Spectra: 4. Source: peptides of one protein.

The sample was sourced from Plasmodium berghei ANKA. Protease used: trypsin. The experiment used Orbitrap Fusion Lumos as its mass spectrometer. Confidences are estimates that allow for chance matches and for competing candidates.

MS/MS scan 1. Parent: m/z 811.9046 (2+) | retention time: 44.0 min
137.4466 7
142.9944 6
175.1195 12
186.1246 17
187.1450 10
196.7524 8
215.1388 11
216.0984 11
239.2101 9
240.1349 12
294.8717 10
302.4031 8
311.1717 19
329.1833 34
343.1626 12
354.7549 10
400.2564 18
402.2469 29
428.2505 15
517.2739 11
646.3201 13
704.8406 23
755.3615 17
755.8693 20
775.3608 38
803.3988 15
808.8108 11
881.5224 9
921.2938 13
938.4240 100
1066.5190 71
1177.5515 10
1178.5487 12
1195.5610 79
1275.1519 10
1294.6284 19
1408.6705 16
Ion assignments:
175.1195 → y(1)
187.1450 → a(2)
215.1388 → b(2)
216.0984 → internal-TN
311.1717 → b(3)-18
329.1833 → b(3)
343.1626 → internal-NVE
400.2564 → a(4)
402.2469 → y(3)
428.2505 → b(4)
517.2739 → y(4)
646.3201 → y(5)
704.8406 → y(11)(2+)
755.3615 → y(12)(2+)
755.8693 → y(12)(2+) 13C
775.3608 → y(6)
803.3988 → prec-17(2+)
938.4240 → y(7)
1066.5190 → y(8)
1177.5515 → y(9)-18
1178.5487 → y(9)-18 13C
1195.5610 → y(9)
1294.6284 → y(10)
1408.6705 → y(11)
Sequences that fit:
1. LTNVEKYEEDLNR (near certain, 99%)

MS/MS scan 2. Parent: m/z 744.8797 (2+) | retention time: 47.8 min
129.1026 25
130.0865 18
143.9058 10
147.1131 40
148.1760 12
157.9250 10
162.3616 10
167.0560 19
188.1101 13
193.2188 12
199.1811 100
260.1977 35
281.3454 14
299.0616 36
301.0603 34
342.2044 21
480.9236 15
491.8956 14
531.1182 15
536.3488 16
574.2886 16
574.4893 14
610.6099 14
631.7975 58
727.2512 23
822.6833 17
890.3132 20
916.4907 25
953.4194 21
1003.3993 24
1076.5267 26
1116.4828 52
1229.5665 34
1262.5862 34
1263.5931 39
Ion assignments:
129.1026 → y(1)-18
130.0865 → y(1)-17
147.1131 → y(1)
199.1811 → a(2)
260.1977 → y(2)
342.2044 → b(3)
536.3488 → y(4)
574.2886 → y(9)(2+)
631.7975 → y(10)(2+)
916.4907 → y(7)
953.4194 → b(8)
1076.5267 → y(8)
1116.4828 → b(9)
1229.5665 → b(10)
1262.5862 → y(10)
1263.5931 → y(10) 13C
Sequences that fit:
1. LIDAC[Carbamidomethyl]HNEYLLK (near certain, 99%)

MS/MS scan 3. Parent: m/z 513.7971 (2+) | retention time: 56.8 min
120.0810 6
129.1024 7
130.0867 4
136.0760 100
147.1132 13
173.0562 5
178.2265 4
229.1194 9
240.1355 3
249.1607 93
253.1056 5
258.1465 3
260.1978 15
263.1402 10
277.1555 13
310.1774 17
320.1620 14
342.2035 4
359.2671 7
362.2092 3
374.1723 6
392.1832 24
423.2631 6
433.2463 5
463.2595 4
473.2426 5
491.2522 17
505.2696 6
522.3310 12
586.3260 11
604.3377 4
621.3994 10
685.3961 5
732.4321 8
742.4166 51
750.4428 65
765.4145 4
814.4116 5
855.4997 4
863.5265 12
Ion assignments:
129.1024 → y(1)-18
130.0867 → y(1)-17
136.0760 → imm. Y
147.1132 → y(1)
229.1194 → internal-EV
249.1607 → a(2)
260.1978 → y(2)
263.1402 → internal-VY
277.1555 → b(2)
342.2035 → internal-IEV
359.2671 → y(3)
362.2092 → internal-VYV
374.1723 → internal-EVY-18
392.1832 → internal-EVY
423.2631 → y(7)-18(2+)
491.2522 → internal-EVYV
505.2696 → b(4)
522.3310 → y(4)
621.3994 → y(5)
732.4321 → y(6)-18
750.4428 → y(6)
863.5265 → y(7)
Sequences that fit:
1. YIEVYVIK (near certain, 99%)
Probable co-eluting peptide: DGIGVYIYK, 2+, precursor 514.28. Ions: b(2) 173.0562, y(2) 310.1774, y(4) 586.3260, y(5) 685.3961, y(6) 742.4166, y(7) 855.4997

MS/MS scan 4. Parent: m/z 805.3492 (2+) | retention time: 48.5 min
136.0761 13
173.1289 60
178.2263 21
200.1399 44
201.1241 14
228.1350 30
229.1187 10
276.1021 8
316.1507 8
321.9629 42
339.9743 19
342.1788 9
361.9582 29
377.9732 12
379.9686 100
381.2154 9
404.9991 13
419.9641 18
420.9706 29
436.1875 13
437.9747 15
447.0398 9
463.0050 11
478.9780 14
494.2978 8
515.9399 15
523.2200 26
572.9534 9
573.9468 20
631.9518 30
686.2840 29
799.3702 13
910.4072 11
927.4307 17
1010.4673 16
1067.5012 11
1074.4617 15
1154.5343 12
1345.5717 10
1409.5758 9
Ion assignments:
136.0761 → imm. Y
173.1289 → a(2)
201.1241 → b(2)
316.1507 → b(3)
436.1875 → y(3)
523.2200 → y(4)
686.2840 → y(5)
799.3702 → y(6)
910.4072 → y(7)-17
927.4307 → y(7)
1010.4673 → y(8)-64
1074.4617 → y(8)
1345.5717 → y(11)-64
1409.5758 → y(11)
Sequences that fit:
1. SIDGYM[Oxidation]QLYSC[Carbamidomethyl]EK (near certain, 99%)
Probable co-eluting peptide: NLNLSSNNEELYAK, 2+, precursor 804.90. Ions: b(2) 228.1350, b(3) 342.1788, y(3) 381.2154, y(4) 494.2978, y(9) 1067.5012, y(10) 1154.5343

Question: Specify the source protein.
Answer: Clathrin heavy chain (PBANKA_1434700, A0A509ARS1).